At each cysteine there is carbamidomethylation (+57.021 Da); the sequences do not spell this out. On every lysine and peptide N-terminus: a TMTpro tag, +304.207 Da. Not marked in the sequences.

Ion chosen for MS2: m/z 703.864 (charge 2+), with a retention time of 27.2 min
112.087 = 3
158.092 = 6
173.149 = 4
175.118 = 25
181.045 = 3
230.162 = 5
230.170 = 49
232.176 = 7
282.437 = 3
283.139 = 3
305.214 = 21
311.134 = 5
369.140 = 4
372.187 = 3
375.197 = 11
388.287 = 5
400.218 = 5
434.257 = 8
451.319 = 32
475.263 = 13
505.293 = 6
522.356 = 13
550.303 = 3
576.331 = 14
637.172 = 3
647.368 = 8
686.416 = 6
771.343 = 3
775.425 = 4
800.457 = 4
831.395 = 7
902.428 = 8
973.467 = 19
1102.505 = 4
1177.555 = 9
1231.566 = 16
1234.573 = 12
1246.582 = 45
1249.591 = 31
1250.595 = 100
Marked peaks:
- 112.09: imm R-NH3
- 158.09: y1-NH3
- 175.12: y1
- 305.21: tag ion
- 375.20: y3
- 434.26: b1
- 505.29: b2
- 576.33: b3
- 647.37: b4
- 775.43: b5
- 831.40: y7
- 902.43: y8
- 973.47: y9
ID: EAAAQQEAER
Posterior probability: 99%
Also possible: nothing close
Formula: C51[13C]7H96N16[15N]2O22
Calculated monoisotopic mass: 1405.7122 Da
Share of listed intensity explained: 26%
Cleavages seen: 7 of 9
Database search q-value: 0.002

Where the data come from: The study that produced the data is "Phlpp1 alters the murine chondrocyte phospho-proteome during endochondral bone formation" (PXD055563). Sampled organism(s): Mus musculus. Sample conditions: material: chondrocytes; extract: total protein (unenriched); fraction: 04. The digesting enzyme was trypsin. Acquired on Orbitrap Fusion Lumos.